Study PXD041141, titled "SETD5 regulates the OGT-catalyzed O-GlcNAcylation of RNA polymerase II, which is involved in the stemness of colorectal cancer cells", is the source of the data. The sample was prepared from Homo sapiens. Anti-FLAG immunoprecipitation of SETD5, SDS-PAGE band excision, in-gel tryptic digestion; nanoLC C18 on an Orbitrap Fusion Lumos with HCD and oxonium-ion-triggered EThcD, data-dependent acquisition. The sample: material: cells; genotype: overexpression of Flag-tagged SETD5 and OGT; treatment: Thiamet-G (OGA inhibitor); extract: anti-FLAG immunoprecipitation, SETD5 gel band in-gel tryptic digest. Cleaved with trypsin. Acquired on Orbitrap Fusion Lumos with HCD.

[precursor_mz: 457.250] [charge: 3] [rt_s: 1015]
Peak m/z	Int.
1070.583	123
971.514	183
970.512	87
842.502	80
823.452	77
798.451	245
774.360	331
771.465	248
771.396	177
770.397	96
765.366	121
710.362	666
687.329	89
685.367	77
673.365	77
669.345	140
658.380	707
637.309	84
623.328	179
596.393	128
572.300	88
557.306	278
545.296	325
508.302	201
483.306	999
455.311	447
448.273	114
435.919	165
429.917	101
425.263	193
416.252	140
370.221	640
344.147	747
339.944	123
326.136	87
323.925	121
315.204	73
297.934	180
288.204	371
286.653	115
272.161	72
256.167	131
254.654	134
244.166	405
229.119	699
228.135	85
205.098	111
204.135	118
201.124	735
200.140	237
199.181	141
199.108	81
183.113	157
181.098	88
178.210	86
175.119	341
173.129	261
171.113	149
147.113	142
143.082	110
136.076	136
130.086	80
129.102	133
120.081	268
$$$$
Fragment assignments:
  120.081 b_2-NH3²⁺
  175.119 y_1
  254.654 y_4-CH4SO²⁺
  286.653 y_4²⁺
  288.204 y_2
  370.221 b_3
  425.263 y_3
  435.919 precursor-CH4SO³⁺
  455.311 a_4
  483.306 b_4
  508.302 y_4-CH4SO
  572.300 y_4
  596.393 b_5
  623.328 y_5-CH4SO
  687.329 y_5
  710.362 y_6-CH4SO
  774.360 y_6
  798.451 b_7
Matches:
- RVNILSDM(+15.99)HLR	99%
Modified residues: oxidation on M8 | Elemental formula: C57H100N20O17S | Monoisotopic mass: 1368.7296 Da | Intensity explained: 39% | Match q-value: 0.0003 | From protein: RNA-binding protein FXR1 (FXR1, P51114) | Location: 180-190 | Taxon: Homo sapiens | Measured neutral mass: 1368.728 Da